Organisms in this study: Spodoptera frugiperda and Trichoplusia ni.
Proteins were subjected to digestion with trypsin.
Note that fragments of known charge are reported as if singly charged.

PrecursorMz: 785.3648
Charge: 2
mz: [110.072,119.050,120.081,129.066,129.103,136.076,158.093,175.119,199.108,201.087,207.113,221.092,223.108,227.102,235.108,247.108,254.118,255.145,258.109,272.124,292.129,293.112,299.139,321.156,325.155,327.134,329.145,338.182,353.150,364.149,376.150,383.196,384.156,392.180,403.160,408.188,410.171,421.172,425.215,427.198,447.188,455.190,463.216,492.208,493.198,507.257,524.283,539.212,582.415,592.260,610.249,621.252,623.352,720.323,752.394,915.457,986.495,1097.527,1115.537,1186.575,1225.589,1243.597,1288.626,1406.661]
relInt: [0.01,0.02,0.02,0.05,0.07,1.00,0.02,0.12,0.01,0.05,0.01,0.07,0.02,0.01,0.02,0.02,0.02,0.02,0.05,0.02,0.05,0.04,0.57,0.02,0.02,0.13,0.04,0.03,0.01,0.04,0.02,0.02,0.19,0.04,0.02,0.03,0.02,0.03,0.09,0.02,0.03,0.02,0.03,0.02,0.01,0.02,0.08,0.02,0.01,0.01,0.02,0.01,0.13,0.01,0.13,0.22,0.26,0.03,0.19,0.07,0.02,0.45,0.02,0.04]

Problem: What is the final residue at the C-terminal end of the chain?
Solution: Arginine [R].

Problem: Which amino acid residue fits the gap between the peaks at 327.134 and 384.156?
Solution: Subtraction gives 57.022, which matches the residue mass of glycine (G) (57.021).

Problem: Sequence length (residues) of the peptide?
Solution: Residue count: 13.

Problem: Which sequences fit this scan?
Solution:
1. YYGAEAYEVVSYR, probability 0.99

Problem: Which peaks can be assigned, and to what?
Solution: 136.076 immonium Y | 299.139 a2 | 1243.597 y11 | 986.495 y8 | 915.457 y7 | 1115.537 y9 | 384.156 b3 | 752.394 y6 | 327.134 b2 | 623.352 y5 | 175.119 y1 | 425.215 y3 | 524.283 y4 | 1186.575 y10 | 221.092 internal YG | 292.129 internal YGA | 129.066 internal GA | 258.109 internal GAE | 201.087 internal AE | 1406.661 y12 | 293.112 internal YE | 364.149 internal EAY | 329.145 internal GAEA | 392.180 internal YEV | 1097.527 y9-H2O | 463.216 internal AYEV | 421.172 internal YGAE | 408.188 y3-NH3 | 338.182 y2 | 1225.589 y11-H2O | 321.156 y2-NH3 | 272.124 internal AEA | 427.198 a4 | 158.093 y1-NH3 | 235.108 internal AY | 507.257 y4-NH3 | 455.190 b4 | 207.113 internal AY-CO

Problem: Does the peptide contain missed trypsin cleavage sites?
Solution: It has none.

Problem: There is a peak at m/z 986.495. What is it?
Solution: mz=986.495; ion=y8; description=the last 8 residues (AYEVVSYR), charge 1+

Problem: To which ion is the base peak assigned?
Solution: The peak at m/z 136.076 is immonium Y: the immonium ion of tyrosine.

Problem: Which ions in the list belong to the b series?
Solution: b2, b3 and b4.